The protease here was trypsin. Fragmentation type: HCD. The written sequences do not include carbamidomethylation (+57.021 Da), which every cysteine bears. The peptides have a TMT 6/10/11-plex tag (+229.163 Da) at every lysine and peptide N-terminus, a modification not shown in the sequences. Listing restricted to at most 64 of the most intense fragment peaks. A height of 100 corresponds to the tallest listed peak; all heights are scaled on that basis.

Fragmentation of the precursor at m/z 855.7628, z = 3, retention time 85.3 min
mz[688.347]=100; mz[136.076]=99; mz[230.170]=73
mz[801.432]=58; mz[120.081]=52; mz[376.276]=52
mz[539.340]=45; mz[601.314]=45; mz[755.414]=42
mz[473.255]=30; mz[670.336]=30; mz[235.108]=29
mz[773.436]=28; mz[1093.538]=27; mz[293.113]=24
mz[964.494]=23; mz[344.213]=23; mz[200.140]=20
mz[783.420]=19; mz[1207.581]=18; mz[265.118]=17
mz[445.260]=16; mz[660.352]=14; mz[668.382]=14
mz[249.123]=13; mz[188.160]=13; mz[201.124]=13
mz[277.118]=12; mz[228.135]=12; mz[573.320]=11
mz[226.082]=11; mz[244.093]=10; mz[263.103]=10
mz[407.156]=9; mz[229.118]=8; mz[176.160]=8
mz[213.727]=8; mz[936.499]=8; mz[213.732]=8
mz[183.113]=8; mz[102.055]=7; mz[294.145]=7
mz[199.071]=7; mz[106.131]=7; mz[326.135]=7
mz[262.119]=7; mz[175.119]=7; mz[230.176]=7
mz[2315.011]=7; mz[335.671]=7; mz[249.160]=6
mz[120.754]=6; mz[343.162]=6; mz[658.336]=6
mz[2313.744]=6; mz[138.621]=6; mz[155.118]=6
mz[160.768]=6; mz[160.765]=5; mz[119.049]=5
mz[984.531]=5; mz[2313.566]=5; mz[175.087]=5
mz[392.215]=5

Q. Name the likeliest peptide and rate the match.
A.
1) NEQSIYENIDFEVSEYK: 0.99

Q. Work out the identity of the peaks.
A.
- 102.055: imm E
- 120.081: imm F
- 136.076: imm Y
- 183.113: internal SI-18
- 200.140: internal NI-28
- 201.124: internal SI
- 226.082: internal EN-18
- 228.135: internal NI
- 229.118: internal ID
- 230.170: cleaved tag
- 235.108: internal DF-28
- 244.093: internal EN
- 249.123: internal FE-28
- 263.103: internal DF
- 265.118: internal YE-28
- 277.118: internal FE
- 293.113: internal YE
- 343.162: internal NID
- 344.213: b1
- 376.276: y1
- 407.156: internal YEN
- 445.260: a2
- 473.255: b2
- 539.340: y2
- 573.320: a3
- 601.314: b3
- 660.352: a4
- 668.382: y3
- 670.336: b4-18
- 688.347: b4
- 755.414: y4
- 773.436: a5
- 783.420: b5-18
- 801.432: b5
- 936.499: a6
- 964.494: b6
- 1093.538: b7
- 1207.581: b8

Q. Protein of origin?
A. Carnosine dipeptidase 2, isoform A (Cndp2, Q8MT58), residues 276 to 292.

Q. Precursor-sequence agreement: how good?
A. Error in ppm: -0.9 (calculated m/z 855.7635).